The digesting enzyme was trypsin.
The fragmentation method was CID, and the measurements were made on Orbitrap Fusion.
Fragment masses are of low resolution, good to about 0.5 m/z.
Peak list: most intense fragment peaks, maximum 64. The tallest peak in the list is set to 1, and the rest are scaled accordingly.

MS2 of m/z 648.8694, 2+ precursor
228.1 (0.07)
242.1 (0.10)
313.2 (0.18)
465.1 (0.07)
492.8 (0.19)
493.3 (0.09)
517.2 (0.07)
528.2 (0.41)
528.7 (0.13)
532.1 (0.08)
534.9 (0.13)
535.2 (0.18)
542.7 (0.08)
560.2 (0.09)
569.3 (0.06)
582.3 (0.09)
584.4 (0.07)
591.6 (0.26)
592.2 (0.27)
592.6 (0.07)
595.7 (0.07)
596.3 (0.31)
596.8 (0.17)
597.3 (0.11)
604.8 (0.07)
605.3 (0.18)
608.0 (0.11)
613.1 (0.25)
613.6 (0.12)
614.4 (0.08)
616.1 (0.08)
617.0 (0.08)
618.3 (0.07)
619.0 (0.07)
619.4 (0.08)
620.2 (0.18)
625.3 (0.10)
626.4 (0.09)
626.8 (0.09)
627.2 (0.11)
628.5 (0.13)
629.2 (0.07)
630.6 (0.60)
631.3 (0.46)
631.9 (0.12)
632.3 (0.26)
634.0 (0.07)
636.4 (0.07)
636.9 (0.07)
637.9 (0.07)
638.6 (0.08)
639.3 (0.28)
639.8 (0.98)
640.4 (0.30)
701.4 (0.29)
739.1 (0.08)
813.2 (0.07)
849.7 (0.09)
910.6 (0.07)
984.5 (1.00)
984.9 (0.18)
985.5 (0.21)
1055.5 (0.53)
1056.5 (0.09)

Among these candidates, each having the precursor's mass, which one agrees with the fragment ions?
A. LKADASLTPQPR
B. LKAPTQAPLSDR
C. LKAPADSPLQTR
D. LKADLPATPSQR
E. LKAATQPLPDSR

Select C (LKAPADSPLQTR).

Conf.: very high, 99%
Annotated peaks: y4 at 517.2 | y5 at 614.4 | y6 at 701.4 | y9 at 984.5 | y9 2+ at 492.8 | y10 at 1055.5 | y10 2+ at 528.2 | b2 at 242.1 | b3 at 313.2 | b6 at 596.3 | precursor-H2O 2+ at 639.8 | y10 13C at 1056.5